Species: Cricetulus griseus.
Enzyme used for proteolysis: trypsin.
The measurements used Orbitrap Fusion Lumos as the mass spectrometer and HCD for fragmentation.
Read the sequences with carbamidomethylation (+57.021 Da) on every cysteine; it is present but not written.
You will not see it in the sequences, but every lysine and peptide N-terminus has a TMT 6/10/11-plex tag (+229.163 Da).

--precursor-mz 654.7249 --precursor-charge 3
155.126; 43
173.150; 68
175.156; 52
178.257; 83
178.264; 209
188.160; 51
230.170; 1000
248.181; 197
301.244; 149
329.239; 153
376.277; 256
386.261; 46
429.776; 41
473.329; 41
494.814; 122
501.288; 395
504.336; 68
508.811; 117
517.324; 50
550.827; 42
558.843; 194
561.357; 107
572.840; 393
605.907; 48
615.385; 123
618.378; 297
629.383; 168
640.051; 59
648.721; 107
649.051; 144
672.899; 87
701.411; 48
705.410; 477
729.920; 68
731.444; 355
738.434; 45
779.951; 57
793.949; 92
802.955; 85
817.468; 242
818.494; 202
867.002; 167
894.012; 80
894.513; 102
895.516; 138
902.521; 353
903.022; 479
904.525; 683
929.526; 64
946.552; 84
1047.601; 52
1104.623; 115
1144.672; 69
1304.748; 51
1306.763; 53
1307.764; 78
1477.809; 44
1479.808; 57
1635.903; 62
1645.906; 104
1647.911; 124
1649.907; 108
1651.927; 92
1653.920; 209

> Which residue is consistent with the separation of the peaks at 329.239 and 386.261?
The spacing comes out at 57.022. That corresponds to glycine (G), residue mass 57.021.

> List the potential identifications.
VGDKGTQLSGGQK 99%

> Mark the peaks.
whole tag 230.170 | a1 301.244 | b1 329.239 | y1 376.277 | b2 386.261 | b4²⁺ 429.776 | b3 501.288 | y2 504.336 | b6²⁺ 508.811 | y3 561.357 | b7²⁺ 572.840 | y4 618.378 | b8²⁺ 629.383 | precursor-H2O³⁺ 648.721 | precursor-NH3³⁺ 649.051 | b9²⁺ 672.899 | b10²⁺ 701.411 | y5 705.410 | b11²⁺ 729.920 | y10²⁺ 731.444 | y11-H2O²⁺ 779.951 | b12²⁺ 793.949 | y12²⁺ 817.468 | y6 818.494 | y7-NH3 929.526 | y7 946.552 | y8 1047.601 | y9 1104.623 | b7 1144.672

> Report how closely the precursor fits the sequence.
Error in ppm: +0.7 (calculated m/z 654.7244).

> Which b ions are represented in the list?
b1, b2, b3, b4, b6, b7, b8, b9, b10, b11 and b12.